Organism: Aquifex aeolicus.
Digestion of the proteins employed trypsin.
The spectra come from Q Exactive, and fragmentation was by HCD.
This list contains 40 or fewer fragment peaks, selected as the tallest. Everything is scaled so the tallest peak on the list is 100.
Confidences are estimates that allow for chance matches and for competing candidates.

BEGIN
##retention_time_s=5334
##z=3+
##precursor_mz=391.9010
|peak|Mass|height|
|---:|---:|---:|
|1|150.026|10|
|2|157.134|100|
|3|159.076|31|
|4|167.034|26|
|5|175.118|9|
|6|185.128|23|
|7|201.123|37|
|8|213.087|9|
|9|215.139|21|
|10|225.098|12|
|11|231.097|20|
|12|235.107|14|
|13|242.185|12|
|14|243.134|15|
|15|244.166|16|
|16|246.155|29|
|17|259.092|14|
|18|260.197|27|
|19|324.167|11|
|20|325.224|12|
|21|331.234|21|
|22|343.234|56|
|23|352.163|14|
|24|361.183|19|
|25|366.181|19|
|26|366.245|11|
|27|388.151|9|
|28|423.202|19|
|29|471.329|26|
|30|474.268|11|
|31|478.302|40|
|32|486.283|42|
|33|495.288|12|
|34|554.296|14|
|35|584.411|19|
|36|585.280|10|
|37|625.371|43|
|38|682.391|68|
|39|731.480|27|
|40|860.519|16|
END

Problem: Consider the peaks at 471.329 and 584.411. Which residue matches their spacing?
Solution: Gap: 113.082 | Match: leucine or isoleucine (L/I) | Residue mass: 113.084

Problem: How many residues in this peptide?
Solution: It has 10 residues.

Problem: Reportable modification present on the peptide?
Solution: Nope.

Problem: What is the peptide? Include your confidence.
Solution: ALEEFLKPVK
Probability: 99%

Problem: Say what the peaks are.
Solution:
a2	157.134
b2	185.128
y3-18	325.224
y3	343.234
y6^2	366.245
y4	471.329
y8-18^2	486.283
y8^2	495.288
y5	584.411
y6	731.480
y7	860.519

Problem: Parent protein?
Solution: UspA domain-containing protein (aq_855, O67022), residues 79 to 88.

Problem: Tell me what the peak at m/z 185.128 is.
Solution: The ion at m/z 185.128 is b2, corresponding to the first 2 residues (AL), charge 1+.